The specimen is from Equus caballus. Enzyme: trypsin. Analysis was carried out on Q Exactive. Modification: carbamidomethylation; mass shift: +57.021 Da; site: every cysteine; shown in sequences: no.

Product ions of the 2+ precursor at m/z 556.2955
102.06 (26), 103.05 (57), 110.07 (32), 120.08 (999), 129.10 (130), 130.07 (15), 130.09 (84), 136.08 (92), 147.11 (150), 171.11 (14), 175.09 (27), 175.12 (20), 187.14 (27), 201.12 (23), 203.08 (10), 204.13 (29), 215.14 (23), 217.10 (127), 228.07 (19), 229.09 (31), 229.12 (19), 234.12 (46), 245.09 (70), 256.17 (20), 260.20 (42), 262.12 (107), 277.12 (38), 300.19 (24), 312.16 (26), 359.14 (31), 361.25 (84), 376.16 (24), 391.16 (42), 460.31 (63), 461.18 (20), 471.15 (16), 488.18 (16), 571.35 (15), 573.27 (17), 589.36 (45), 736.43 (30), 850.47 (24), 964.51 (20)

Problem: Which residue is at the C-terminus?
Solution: Lysine (K)

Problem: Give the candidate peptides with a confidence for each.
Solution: FNNFEVTIK
P(correct): 99%

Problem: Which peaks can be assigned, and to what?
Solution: 102.06: E immonium; 120.08: F immonium; 129.10: y1-H2O; 130.09: y1-NH3; 147.11: y1; 187.14: TI-CO internal; 201.12: VT internal; 215.14: TI internal; 229.09: NN internal; 229.12: EV internal; 234.12: a2; 245.09: b2-NH3; 260.20: y2; 262.12: b2; 277.12: FE internal; 359.14: b3-NH3; 361.25: y3; 376.16: b3; 391.16: NFE internal; 460.31: y4; 571.35: y5-H2O; 589.36: y5; 736.43: y6; 850.47: y7; 964.51: y8

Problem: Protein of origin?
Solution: Complement C5 (C5, A0A9L0RMF3), residues 243 to 251.

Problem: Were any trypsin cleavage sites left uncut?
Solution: Zero missed sites.

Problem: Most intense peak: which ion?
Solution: Peak at m/z 120.08, assigned F immonium: the immonium ion of phenylalanine.

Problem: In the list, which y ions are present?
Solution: y1, y2, y3, y4, y5, y6, y7 and y8.